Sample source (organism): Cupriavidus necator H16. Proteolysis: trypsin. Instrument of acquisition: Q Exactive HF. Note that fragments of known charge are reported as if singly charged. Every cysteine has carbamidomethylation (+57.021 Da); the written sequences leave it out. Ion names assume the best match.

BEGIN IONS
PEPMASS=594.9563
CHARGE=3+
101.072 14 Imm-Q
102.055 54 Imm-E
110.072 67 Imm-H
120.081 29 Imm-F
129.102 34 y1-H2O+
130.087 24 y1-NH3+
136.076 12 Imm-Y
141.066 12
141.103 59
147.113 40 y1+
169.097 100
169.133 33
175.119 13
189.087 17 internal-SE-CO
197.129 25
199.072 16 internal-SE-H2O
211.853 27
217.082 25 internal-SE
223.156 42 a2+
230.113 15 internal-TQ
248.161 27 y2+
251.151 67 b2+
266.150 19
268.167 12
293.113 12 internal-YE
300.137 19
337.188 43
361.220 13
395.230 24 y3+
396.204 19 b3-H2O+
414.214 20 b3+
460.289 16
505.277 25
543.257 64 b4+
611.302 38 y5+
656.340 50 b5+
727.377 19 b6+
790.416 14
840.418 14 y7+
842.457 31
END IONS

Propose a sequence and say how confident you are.
HLYEIASETQSEFTK (confidence 0.99)

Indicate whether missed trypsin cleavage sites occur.
None.

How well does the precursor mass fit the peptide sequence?
Expected m/z 594.9563; deviation -0.1 ppm.